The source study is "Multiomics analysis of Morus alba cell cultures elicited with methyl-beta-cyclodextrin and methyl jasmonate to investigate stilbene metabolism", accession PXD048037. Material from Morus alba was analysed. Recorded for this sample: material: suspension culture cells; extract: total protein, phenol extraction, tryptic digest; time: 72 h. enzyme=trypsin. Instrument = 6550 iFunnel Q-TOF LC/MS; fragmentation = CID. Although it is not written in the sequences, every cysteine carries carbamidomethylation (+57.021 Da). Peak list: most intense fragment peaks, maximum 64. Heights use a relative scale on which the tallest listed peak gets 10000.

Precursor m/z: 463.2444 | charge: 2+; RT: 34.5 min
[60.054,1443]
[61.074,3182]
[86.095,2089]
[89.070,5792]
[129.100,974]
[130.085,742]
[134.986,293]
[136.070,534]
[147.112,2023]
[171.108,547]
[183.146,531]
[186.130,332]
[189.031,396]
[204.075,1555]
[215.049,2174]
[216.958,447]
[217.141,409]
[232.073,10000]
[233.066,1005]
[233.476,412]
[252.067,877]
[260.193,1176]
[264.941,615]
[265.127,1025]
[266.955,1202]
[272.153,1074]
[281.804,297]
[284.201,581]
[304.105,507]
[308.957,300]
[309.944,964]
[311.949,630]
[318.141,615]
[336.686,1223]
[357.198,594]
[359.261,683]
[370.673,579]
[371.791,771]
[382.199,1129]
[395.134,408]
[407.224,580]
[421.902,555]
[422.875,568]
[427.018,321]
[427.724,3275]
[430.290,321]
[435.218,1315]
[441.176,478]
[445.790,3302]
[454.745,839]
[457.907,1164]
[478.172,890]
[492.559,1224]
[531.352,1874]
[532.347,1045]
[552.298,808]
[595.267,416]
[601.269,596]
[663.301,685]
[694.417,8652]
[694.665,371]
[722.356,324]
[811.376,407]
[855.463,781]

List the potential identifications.
ACYTAVLK
Probability correct: 0.99
Also possible: none

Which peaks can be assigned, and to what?
86.095 (imm(L/I)) | 129.100 (y1-H2O) | 130.085 (y1-NH3) | 147.112 (y1) | 204.075 (a2) | 232.073 (b2) | 260.193 (y2) | 359.261 (y3) | 395.134 (b3) | 427.724 (y7++) | 435.218 (int YTAV) | 478.172 (b4-H2O) | 531.352 (y5) | 694.417 (y6)